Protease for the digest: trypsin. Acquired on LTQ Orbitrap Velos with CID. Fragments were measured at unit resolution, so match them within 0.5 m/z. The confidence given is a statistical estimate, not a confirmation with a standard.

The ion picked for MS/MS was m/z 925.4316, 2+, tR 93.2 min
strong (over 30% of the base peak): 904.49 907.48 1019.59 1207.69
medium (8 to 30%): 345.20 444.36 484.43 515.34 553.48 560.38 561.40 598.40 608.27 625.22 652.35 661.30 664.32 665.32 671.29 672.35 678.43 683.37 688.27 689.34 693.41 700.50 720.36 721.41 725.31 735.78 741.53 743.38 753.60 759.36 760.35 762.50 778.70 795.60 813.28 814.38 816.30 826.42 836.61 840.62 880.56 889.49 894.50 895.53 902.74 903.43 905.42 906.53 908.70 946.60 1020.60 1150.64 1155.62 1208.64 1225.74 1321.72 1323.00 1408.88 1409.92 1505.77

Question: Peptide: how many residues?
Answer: Residue count: 16.

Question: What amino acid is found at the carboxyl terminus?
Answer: R (arginine).

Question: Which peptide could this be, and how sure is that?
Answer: FFFSNGMDPEYAVLGR (confidence 0.99)

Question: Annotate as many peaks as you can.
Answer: y8 at 904.49, y9 at 1019.59, y11 at 1207.69, y13 at 1408.88, b6-NH3 at 683.37, y14²⁺ at 778.70, y10 at 1150.64, a6 at 672.35, y8 13C at 905.42, b8 at 946.60, y12 at 1321.72, b13 at 1505.77, y6 at 678.43, y9 13C at 1020.60, b10-NH3 at 1155.62, y11 13C at 1208.64, y5 at 515.34, y13 13C at 1409.92, y3 at 345.20, y4 at 444.36, b6 at 700.50

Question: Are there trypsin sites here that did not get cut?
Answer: No missed cleavages.

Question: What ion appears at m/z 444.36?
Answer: m/z 444.36 is assigned as y4, that is, the last 4 residues (VLGR), charge 1+.